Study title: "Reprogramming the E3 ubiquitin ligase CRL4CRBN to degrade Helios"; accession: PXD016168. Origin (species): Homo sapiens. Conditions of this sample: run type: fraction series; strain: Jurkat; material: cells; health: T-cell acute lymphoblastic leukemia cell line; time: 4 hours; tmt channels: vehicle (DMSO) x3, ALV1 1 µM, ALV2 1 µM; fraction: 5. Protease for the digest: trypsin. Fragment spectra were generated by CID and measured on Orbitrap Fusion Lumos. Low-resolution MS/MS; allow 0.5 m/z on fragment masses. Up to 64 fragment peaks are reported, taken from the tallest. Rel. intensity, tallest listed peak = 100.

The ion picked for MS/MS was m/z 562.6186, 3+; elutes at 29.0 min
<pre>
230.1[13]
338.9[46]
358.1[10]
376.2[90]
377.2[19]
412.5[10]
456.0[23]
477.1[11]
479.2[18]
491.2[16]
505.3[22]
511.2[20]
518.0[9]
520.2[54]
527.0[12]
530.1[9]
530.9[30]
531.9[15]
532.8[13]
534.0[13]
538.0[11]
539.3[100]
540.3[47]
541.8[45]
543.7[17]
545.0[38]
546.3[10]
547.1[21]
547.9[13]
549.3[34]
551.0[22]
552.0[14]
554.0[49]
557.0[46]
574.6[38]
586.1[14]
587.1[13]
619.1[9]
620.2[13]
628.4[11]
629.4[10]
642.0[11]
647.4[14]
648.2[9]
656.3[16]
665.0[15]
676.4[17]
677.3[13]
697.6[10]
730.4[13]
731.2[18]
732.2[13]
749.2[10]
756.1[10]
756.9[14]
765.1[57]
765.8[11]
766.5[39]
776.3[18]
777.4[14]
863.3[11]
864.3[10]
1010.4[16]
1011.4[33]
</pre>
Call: [TMT6plex]-QC[Carbamidomethyl]EESFHYK[TMT6plex]
Assignment confidence: secure, 99%
Modified residues: a TMT 6/10/11-plex tag on the N-terminus, carbamidomethylation on C2 and a TMT 6/10/11-plex tag on K9
Chemical formula: C69[13C]8H114N16[15N]2O22S
Theoretical neutral mass: 1684.8285 Da
Cleavages seen: 7 of 8
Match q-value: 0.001
Protein: Zinc finger protein 507 (ZNF507, Q8TCN5)
Protein's organism: Homo sapiens
Neutral mass: 1684.834 Da
Residues the ladder does not order: C2-E3
Identified fragments:
<pre>
230.1[13] = none
338.9[46] = y3++
358.1[10] = b1
376.2[90] = y1
377.2[19] = y1 isotope
412.5[10] = y4++
456.0[23] = y5++
477.1[11] = none
479.2[18] = none
491.2[16] = none
505.3[22] = none
511.2[20] = none
518.0[9] = none
520.2[54] = y6++
527.0[12] = none
530.1[9] = none
530.9[30] = none
531.9[15] = none
532.8[13] = none
534.0[13] = none
538.0[11] = none
539.3[100] = y2
540.3[47] = y2 isotope
541.8[45] = none
543.7[17] = none
545.0[38] = none
546.3[10] = none
547.1[21] = none
547.9[13] = none
549.3[34] = none
551.0[22] = none
552.0[14] = none
554.0[49] = none
557.0[46] = none
574.6[38] = b7++
586.1[14] = none
587.1[13] = none
619.1[9] = none
620.2[13] = none
628.4[11] = none
629.4[10] = none
642.0[11] = none
647.4[14] = none
648.2[9] = none
656.3[16] = none
665.0[15] = y8++
676.4[17] = y3
677.3[13] = none
697.6[10] = none
730.4[13] = none
731.2[18] = none
732.2[13] = none
749.2[10] = none
756.1[10] = none
756.9[14] = none
765.1[57] = none
765.8[11] = none
766.5[39] = none
776.3[18] = b4
777.4[14] = none
863.3[11] = b5
864.3[10] = none
1010.4[16] = b6
1011.4[33] = none
</pre>